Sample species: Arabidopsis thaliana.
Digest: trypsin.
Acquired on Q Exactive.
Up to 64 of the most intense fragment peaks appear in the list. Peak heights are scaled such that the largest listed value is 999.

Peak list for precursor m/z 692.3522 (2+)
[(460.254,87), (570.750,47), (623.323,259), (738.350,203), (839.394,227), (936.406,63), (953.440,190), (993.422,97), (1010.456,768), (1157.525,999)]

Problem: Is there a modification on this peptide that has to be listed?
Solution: The answer is no.

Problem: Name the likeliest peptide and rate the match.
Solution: LLFGNTDYGDLR
Assignment confidence: 0.99

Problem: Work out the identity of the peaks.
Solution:
y4 460.25
y5 623.32
y6 738.35
y7 839.39
y8 953.44
y9 1010.46
y10 1157.53
y8-NH3 936.41
y9-NH3 993.42
y10-NH3++ 570.75

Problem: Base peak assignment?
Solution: The ion observed at m/z 1157.525 is y10. It represents the last 10 residues (FGNTDYGDLR), charge 1+.

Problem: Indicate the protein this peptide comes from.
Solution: Probable bifunctional methylthioribulose-1-phosphate dehydratase/enolase-phosphatase E1 (At5g53850, Q9FN41), residues 415 to 426; number of other genes with the same peptide: 3.

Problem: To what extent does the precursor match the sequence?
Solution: Expected m/z 692.3488; deviation +4.9 ppm.

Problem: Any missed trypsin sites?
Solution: Zero missed sites.